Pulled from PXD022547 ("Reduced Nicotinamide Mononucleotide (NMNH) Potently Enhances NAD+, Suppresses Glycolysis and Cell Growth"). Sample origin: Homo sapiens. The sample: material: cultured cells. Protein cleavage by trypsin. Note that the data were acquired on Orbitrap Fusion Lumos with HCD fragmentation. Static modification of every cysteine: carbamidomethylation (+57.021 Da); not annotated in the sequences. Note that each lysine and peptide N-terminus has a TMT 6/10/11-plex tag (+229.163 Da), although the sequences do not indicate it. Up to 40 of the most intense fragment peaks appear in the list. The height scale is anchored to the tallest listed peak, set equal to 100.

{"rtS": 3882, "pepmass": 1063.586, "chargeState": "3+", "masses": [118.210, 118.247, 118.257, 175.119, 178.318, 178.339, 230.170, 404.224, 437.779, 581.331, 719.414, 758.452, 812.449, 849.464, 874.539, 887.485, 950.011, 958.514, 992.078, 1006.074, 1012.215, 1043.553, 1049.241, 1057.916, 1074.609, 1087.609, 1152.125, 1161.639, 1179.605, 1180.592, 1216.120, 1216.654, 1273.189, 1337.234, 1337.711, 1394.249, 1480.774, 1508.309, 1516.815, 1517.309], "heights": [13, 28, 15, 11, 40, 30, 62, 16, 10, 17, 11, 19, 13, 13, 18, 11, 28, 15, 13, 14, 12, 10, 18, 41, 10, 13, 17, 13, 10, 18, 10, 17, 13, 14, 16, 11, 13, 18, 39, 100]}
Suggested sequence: SKAEAESLYQSKYEELQITAGR (0.90)
Monoisotopic mass: 3187.7333 Da; Bond coverage: 10 of 21; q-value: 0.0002; Taxon: Homo sapiens
Fragment assignments:
* 175.12 = y1
* 404.22 = y4
* 758.45 = y7
* 887.49 = y8
* 1179.61 = y10
* 812.45 = y12++
* 874.54 = b4
* 437.78 = b4++
* 1074.61 = b6
* 1161.64 = b7
* 581.33 = b7++
* 719.41 = b9++
* 1057.92 = parent-NH3+++
* 230.17 = tag ion